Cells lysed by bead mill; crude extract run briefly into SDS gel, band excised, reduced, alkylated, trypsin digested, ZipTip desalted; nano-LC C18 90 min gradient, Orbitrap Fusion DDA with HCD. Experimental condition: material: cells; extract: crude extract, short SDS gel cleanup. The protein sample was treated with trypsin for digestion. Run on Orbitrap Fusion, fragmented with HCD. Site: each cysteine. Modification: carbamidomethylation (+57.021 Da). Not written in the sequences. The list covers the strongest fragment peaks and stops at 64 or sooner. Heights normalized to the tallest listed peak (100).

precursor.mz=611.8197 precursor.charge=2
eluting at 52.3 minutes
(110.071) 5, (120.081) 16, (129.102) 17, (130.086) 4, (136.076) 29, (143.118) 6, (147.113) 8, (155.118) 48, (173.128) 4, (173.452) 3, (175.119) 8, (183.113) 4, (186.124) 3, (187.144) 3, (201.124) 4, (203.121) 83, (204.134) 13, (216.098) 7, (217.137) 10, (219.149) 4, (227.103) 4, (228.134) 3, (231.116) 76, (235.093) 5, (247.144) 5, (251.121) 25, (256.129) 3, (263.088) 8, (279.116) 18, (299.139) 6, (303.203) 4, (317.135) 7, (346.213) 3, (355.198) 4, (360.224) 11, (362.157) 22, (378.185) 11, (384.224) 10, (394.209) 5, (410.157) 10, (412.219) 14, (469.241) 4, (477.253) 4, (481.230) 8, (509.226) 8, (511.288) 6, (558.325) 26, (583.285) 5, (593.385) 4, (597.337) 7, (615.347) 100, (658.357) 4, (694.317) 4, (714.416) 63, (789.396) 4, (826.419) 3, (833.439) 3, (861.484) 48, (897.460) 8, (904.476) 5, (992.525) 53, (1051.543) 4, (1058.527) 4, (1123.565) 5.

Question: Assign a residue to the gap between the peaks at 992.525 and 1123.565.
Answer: Observed difference: 131.040. Matching residue: methionine (M). Residue mass: 131.040.

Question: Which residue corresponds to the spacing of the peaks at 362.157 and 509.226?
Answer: Observed difference: 147.069. Matching residue: phenylalanine (F). Residue mass: 147.068.

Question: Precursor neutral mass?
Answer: Neutral mass: 1221.625 Da; formula: (m/z − 1.00728) × 2.

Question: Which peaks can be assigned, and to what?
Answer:
- y1 +K, 147.113
- y2 +G, 204.134
- y3 +V, 303.203
- y4 +G, 360.224
- y6 +PT, 558.325
- y7 +G, 615.347
- y8 +V, 714.416
- y9 +F, 861.484
- y10 +M, 992.525
- y11 +M, 1123.565
- b2 +VM, 231.116
- b3 +M, 362.157
- b4 +F, 509.226
- y1-H2O, 129.102
- y1-NH3, 130.086
- y2-H2O, 186.124
- y7-H2O, 597.337
- a2, 203.121
- a4, 481.230
- internal-FV-CO, 219.149
- internal-MM-CO, 235.093
- internal-FV, 247.144
- internal-MF-CO, 251.121
- internal-GPT, 256.129
- internal-MM, 263.088
- internal-MF, 279.116
- internal-VGPT, 355.198
- internal-MFV, 378.185
- internal-MMF, 410.157
- internal-PTGVG, 412.219
- F immonium, 120.081

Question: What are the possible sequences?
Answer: VMMFVGPTGVGK
Estimated probability: 99%